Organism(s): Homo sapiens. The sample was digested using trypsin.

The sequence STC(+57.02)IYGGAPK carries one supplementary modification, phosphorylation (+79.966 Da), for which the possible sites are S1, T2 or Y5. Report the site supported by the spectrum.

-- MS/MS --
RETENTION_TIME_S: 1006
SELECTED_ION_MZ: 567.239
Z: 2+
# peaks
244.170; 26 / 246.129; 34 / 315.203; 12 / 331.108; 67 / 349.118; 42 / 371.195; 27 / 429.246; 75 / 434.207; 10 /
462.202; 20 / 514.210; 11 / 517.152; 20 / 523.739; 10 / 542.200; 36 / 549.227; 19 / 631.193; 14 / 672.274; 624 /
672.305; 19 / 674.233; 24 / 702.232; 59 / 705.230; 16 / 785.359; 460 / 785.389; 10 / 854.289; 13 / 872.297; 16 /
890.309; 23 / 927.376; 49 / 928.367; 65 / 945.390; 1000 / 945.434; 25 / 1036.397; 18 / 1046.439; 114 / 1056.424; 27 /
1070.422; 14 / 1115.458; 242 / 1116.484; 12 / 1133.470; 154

Result: site Y5, STC(+57.02)IY(+79.97)GGAPK. On the basis of y6 at 672.274, y7 at 785.359 and y8 at 945.390, the site that fits is Y5, not T2. On the basis of y6 at 672.274, y7 at 785.359 and y8 at 945.390, the site that fits is Y5, not S1.

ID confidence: 99%
Labelled peaks: y3 = 315.203, b3-H2O = 331.108, b3 = 349.118, y5 = 429.246, a4 = 434.207, b4 = 462.202, int C(+57.02)IY(+79.97) = 517.152, y6 = 672.274, b5 = 705.230, y7 = 785.359, b8-H2O = 872.297, b8 = 890.309, y8-NH3 = 928.367, y8 = 945.390, y9 = 1046.439, precursor = 1133.470